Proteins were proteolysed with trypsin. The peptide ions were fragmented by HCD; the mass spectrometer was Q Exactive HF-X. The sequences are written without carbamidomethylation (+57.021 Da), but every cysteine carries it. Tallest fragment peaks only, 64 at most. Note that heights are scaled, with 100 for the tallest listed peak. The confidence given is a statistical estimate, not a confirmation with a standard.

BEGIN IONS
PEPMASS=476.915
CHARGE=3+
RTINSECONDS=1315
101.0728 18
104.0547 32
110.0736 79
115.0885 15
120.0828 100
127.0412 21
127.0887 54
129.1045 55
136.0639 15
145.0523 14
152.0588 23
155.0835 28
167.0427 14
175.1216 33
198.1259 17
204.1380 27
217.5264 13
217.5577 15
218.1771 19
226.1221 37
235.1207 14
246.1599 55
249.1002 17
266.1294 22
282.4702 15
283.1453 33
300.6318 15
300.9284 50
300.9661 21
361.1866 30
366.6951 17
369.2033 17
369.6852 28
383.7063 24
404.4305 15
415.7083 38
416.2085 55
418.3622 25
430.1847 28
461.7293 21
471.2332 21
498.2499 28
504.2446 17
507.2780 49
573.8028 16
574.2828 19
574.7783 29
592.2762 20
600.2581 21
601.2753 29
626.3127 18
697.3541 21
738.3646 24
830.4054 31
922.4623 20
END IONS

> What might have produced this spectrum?
HQQLPQAQHN[+0.9840]AR [very strong, 99%]

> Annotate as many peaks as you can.
101.0728 Imm-Q, 110.0736 Imm-H, 175.1216 y1, 246.1599 y2, 249.1002 b2-NH3, 266.1294 b2, 361.1866 y3, 366.6951 b6²⁺, 461.7293 y8²⁺, 471.2332 p-NH3³⁺, 498.2499 y4, 507.2780 b4, 573.8028 y10-NH3²⁺, 626.3127 y5, 697.3541 y6, 922.4623 y8

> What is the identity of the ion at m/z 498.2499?
The peak at m/z 498.2499 is assigned to y4, which represents the last 4 residues (HNAR), charge 1+.

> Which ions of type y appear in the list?
y1, y2, y3, y4, y5, y6 and y8.